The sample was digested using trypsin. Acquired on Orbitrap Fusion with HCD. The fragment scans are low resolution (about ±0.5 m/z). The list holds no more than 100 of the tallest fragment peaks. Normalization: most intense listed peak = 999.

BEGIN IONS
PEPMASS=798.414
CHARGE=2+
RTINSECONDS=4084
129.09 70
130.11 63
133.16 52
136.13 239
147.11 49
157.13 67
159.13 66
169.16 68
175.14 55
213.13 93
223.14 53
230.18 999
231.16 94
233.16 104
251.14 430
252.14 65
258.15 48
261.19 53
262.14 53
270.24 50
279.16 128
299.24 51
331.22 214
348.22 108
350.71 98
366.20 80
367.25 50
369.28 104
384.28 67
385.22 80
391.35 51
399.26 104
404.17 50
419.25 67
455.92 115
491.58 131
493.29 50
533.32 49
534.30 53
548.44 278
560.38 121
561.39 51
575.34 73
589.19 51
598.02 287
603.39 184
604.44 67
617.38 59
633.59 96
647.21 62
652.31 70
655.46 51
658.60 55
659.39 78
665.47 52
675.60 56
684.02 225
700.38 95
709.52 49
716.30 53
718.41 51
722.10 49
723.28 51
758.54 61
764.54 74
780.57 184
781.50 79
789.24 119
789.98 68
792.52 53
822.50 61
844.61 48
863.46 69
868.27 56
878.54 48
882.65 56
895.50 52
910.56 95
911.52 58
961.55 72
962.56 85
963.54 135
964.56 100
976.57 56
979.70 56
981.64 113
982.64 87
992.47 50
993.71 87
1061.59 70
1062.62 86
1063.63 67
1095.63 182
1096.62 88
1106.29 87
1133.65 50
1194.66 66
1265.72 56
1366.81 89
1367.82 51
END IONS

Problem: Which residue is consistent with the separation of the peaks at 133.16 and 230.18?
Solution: Between the peaks lies a gap of 97.02, matching proline (P), for which the residue mass is 97.05.

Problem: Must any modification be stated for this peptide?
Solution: No reportable modification.

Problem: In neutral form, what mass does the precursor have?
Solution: 1594.813 Da [(m/z − 1.00728) × 2].

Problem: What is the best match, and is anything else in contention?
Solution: RPDYAPPLANVATPN (secure, 99%)

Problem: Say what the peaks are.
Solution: {"a1": 129.09, "y1": 133.16, "immonium Y": 136.13, "y2-NH3": 213.13, "y2": 230.18, "y3": 331.22, "b3": 369.28, "y4-H2O": 384.28, "y4-NH3": 385.22, "b7 2+": 399.26, "b8 2+": 455.92, "b10 2+": 548.44, "a5": 575.34, "b11 2+": 598.02, "b5": 603.39, "b5 13C": 604.44, "b12 2+": 633.59, "b13 2+": 684.02, "b6": 700.38, "y9-H2O": 878.54, "b8": 910.56, "b8 13C": 911.52, "b9-H2O": 963.54, "y10-NH3": 976.57, "b9": 981.64, "b9 13C": 982.64, "y10": 993.71, "b10": 1095.63, "b10 13C": 1096.62, "b11": 1194.66, "b12": 1265.72, "b13": 1366.81, "b13 13C": 1367.82}

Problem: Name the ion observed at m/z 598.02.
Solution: m/z 598.02 is due to b11 2+, that is, the first 11 residues (RPDYAPPLANV), charge 2+.

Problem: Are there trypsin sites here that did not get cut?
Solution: None.

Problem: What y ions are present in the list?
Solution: y1, y2, y3 and y10.

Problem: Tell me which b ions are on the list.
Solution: b3, b5, b6, b7, b8, b9, b10, b11, b12 and b13.